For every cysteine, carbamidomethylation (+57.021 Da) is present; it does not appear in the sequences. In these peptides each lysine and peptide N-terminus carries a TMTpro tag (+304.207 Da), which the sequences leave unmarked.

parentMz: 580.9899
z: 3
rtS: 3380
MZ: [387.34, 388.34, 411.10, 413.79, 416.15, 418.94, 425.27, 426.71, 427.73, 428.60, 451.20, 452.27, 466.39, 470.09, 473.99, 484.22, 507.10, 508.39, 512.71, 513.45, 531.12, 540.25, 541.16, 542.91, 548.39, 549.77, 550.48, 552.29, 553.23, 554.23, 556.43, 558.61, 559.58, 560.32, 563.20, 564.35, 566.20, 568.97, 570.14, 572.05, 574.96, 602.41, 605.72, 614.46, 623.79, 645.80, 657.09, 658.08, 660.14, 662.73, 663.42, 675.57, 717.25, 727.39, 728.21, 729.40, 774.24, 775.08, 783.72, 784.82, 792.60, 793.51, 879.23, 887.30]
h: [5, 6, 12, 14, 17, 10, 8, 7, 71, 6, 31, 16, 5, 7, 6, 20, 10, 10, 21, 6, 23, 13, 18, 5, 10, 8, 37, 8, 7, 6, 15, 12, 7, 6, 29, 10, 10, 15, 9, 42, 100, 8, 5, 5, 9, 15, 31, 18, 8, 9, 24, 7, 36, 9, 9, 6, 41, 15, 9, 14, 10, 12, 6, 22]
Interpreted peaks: {"574.96": "p-18^3", "427.73": "b5^2", "774.24": "y6", "717.25": "b4", "663.42": "b9^2", "531.12": "y4", "887.30": "y7", "512.71": "y8^2", "484.22": "b6^2", "541.16": "b7^2", "416.15": "y3", "775.08": "y6 iso1", "727.39": "b10^2", "783.72": "b11^2", "660.14": "y5", "602.41": "b3", "605.72": "b8^2"}
First choice: LAIDHLNEDQLR
P(correct): 0.99
Calculated monoisotopic mass: 1739.9491 Da
Error: -0.7 ppm
Matched intensity: 45%
Cleavages seen: 9 of 11
Species: Homo sapiens
Observed mass: 1739.948 Da
Peptide ends: one end was not made by the enzyme
Residues the ladder does not order: L1-I3

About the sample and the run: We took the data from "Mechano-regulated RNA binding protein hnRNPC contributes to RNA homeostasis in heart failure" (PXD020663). Species: Homo sapiens. Digestion enzyme: trypsin. MS/MS on Orbitrap Fusion Lumos, fragmentation by CID. The fragment scans are low resolution (about ±0.5 m/z).